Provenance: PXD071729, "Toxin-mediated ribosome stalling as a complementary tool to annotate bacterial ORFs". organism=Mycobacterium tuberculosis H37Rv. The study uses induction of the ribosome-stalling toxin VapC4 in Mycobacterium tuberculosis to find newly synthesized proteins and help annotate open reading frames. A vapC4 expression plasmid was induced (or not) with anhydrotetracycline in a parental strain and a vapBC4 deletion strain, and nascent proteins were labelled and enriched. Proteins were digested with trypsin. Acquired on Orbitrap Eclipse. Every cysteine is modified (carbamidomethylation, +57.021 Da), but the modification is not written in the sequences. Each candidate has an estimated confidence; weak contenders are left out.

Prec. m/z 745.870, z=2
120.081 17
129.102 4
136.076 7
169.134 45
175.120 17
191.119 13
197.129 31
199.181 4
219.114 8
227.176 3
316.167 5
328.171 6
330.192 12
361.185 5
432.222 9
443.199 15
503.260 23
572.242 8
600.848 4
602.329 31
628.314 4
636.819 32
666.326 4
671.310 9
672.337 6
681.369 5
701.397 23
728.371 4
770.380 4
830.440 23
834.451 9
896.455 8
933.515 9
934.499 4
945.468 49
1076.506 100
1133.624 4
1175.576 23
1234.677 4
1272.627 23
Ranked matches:
1) FAPVMDEVVAAADR, 0.99
Mods: none
Chemical formula: C65H103N17O21S
Calculated monoisotopic mass: 1489.7235 Da
Share of listed intensity explained: 85%
Protein's organism: Mycobacterium tuberculosis
Observed mass: 1489.725 Da
Residues whose order the peaks leave open: A12-D13
Interpreted peaks:
m/z 175.120: y1
m/z 361.185: y3
m/z 432.222: y4
m/z 503.260: y5
m/z 602.329: y6
m/z 701.397: y7
m/z 830.440: y8
m/z 945.468: y9
m/z 1076.506: y10
m/z 1175.576: y11
m/z 1272.627: y12
m/z 636.819: y12^2
m/z 672.337: y13^2
m/z 219.114: b2
m/z 316.167: b3
m/z 191.119: a2
m/z 169.134: internal-PV-CO
m/z 197.129: internal-PV
m/z 328.171: internal-PVM
m/z 443.199: internal-PVMD
m/z 572.242: internal-PVMDE
m/z 671.310: internal-PVMDEV
m/z 120.081: imm F